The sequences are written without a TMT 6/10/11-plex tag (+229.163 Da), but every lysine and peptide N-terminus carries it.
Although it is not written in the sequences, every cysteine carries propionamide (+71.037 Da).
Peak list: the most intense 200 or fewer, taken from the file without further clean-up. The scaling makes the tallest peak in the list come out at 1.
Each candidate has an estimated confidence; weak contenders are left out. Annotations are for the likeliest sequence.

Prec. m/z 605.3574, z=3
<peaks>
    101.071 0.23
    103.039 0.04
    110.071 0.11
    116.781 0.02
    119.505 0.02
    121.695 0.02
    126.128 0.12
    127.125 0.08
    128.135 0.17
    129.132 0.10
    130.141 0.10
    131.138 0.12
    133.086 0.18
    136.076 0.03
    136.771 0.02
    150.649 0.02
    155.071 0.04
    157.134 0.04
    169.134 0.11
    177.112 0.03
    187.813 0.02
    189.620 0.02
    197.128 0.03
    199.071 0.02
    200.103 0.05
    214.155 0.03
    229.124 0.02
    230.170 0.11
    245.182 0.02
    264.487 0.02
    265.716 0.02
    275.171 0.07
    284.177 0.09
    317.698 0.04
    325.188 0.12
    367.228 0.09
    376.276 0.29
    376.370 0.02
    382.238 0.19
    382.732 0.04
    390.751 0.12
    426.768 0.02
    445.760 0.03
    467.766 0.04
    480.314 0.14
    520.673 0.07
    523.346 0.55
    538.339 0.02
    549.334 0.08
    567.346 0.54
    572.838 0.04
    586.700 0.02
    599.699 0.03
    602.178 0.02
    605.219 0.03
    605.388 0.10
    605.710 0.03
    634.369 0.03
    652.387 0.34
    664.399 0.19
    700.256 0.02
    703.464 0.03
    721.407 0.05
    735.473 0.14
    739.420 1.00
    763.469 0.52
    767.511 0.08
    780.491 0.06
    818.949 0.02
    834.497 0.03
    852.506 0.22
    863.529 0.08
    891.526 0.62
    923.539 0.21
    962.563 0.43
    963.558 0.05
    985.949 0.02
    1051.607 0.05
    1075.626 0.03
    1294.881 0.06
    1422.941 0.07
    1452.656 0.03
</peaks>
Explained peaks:
immonium Q	101.07
immonium H	110.07
tag reporter	126.13
tag reporter	127.13
tag reporter	128.14
tag reporter	129.13
tag reporter	130.14
tag reporter	131.14
internal-PV-CO	169.13
internal-PV	197.13
internal-QA	200.10
whole tag	230.17
b3-H2O 2+	275.17
b3 2+	284.18
internal-PVQ	325.19
b1	367.23
y1	376.28
b5 2+	382.24
b2	480.31
y2	523.35
b3-H2O	549.33
b3	567.35
b9-H2O 2+	572.84
y3	652.39
b4	664.40
y4-H2O	721.41
a5	735.47
y4	739.42
b5	763.47
y5-H2O	834.50
y5	852.51
a6	863.53
b6	891.53
y6	923.54
b7	962.56
b7 isotope	963.56
y7	1051.61
Top hit: HISPVQALSEFK
Match confidence: firm, 99%
Molecular formula: C78[13C]8H138N18[15N]2O22
Calculated monoisotopic mass: 1813.0504 Da
Mass error: +0.0 ppm
Explained intensity: 81%
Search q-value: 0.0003
Protein's organism: Mus musculus
Measured neutral mass: 1813.050 Da

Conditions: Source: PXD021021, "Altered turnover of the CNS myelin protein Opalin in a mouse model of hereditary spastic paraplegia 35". Sample source (organism): Mus musculus. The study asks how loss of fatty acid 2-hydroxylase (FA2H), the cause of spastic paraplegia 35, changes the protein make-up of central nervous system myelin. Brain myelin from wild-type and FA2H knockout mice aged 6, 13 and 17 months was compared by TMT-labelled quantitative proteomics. Conditions of this sample: material: brain myelin; mixed conditions: wild type and FA2H knockout at 6, 13 and 17 months. Digestion of the proteins employed trypsin. Acquisition was done on LTQ Orbitrap Velos. The software merged each recognised isotope cluster into one peak at charge 1.